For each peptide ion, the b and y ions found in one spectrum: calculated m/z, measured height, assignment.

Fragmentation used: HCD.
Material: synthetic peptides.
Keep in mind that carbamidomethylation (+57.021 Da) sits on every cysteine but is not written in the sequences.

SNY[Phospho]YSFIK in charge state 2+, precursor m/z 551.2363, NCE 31
147.113	61	y1
202.082	59	b2
260.197	36	y2
407.265	26	y3
445.112	43	b3
494.297	58	y4
507.720	16	y7^2+
608.175	7	b4
657.361	65	y5
695.207	4	b5
842.276	4	b6
900.390	100	y6
1014.433	12	y7

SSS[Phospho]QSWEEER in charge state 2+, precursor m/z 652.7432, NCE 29
175.071	23	b2
175.119	16	y1
304.162	33	y2
342.070	3	b3
418.183	3	y6^2+
433.204	35	y3
557.160	4	b5
562.247	65	y4
748.326	94	y5
835.358	100	y6
963.417	29	y7
1130.415	7	y8

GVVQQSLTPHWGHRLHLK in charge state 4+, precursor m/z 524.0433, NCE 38
147.113	35	y1
157.097	37	b2
256.166	10	b3
260.197	15	y2
395.225	6	y9^3+
397.256	9	y3
427.576	9	y10^3+
461.258	6	y11^3+
510.340	6	y4
523.804	27	y8^2+
592.333	41	y9^2+
640.860	100	y10^2+
666.441	6	y5
691.384	25	y11^2+
747.926	10	y12^2+
791.442	32	y13^2+
803.500	10	y6
855.471	10	y14^2+
860.521	39	y7
919.500	5	y15^2+
1046.601	41	y8
1183.660	7	y9
1280.712	13	y10

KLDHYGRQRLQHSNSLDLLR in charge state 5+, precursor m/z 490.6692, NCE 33
175.119	37	y1
201.147	1	y3^2+
242.186	2	b2
288.203	34	y2
357.213	6	b3
401.287	39	y3
435.733	1	b7^2+
511.611	10	b12^3+
516.314	100	y4
540.622	9	b13^3+
577.812	1	b9^2+
578.636	36	b14^3+
607.647	22	b15^3+
629.398	7	y5
657.336	2	b5
683.684	3	b17^3+
698.384	3	b11^2+
716.430	4	y6
766.913	3	b12^2+
867.451	3	b14^2+

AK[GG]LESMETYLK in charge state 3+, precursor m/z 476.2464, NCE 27
147.113	21	y1
260.197	23	y2
262.658	2	y4^2+
278.658	4	b4^2+
314.182	16	b2
322.174	4	b5^2+
392.699	4	y6^2+
423.260	18	y3
427.266	14	b3
436.215	3	y7^2+
524.308	59	y4
556.309	15	b4
643.341	45	b5
653.350	100	y5
678.347	5	y10^2+
774.381	17	b6
784.391	22	y6
871.423	32	y7
903.424	3	b7
1000.466	6	y8

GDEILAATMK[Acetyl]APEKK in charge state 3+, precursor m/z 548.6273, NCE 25
147.113	1	y1
173.056	15	b2
275.208	3	y2
302.098	21	b3
415.182	8	b4
437.247	1	y7^2+
487.771	7	y8^2+
501.303	4	y4
523.289	18	y9^2+
528.266	2	b5
558.808	47	y10^2+
572.340	3	y5
615.350	100	y11^2+
671.892	41	y12^2+
736.413	31	y13^2+
742.446	4	y6
873.486	3	y7
974.534	4	y8
1045.571	3	y9
1116.608	2	y10

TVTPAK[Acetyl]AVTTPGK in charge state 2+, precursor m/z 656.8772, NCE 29
147.113	2	y1
201.123	45	b2
204.134	2	y2
301.187	26	y3
302.171	19	b3
402.235	6	y4
422.250	2	y8^2+
457.769	2	y9^2+
503.282	8	y5
506.295	100	y10^2+
506.787	23	b10^2+
556.819	77	y11^2+
602.351	7	y6
640.366	1	b6
673.388	14	y7
711.404	6	b7
843.493	8	y8
914.531	7	y9
1011.583	58	y10
1012.567	14	b10
1112.631	26	y11

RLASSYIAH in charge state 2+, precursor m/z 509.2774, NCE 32
156.077	100	y1
227.114	34	y2
340.198	2	y3
515.294	7	b5
678.357	34	b6
791.441	28	b7
862.478	48	b8

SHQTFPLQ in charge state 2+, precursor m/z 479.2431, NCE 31
147.076	100	y1
225.098	31	b2
260.160	19	y2
349.666	4	b6^2+
353.157	22	b3
357.213	14	y3
454.204	28	b4
504.282	2	y4
601.273	59	b5
698.326	7	b6
811.410	6	b7

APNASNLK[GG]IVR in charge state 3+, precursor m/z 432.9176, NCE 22
169.097	18	b2
175.119	27	y1
274.187	30	y2
315.208	25	y4^2+
354.177	6	b4
371.750	25	y5^2+
387.271	100	y3
428.772	5	y6^2+
455.741	9	b8^2+
472.288	13	y7^2+
507.806	17	y8^2+
555.252	26	b6
564.828	40	y9^2+
613.354	47	y10^2+
629.409	38	y4
668.336	14	b7
943.568	5	y7

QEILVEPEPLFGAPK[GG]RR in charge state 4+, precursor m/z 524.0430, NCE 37
175.119	6	y1
258.108	12	b2
335.709	1	y4^2+
371.193	16	b3
385.896	4	y9^3+
399.738	6	y6^2+
473.272	24	y7^2+
484.277	12	b4
529.815	18	y8^2+
578.341	100	y9^2+
583.345	6	b5
642.862	7	y10^2+
670.411	2	y4
691.389	23	y11^2+
712.388	5	b6
798.469	2	y6
945.538	2	y7

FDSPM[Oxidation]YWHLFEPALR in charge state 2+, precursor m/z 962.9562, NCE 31
175.119	26	y1
263.103	15	b2
288.203	4	y2
350.135	9	b3
359.240	3	y3
447.187	3	b4
456.293	100	y4
491.777	8	y8^2+
584.817	5	y9^2+
585.336	29	y5
594.223	11	b5
666.348	6	y10^2+
732.404	54	y6
739.866	4	y11^2+
757.286	4	b6
788.392	37	y12^2+
831.909	30	y13^2+
845.488	59	y7
889.422	3	y14^2+
943.365	5	b7
982.547	84	y8
1080.424	7	b8
1168.626	37	y9
1193.508	5	b9
1331.690	15	y10
1340.577	2	b10
1469.620	4	b11
1478.725	2	y11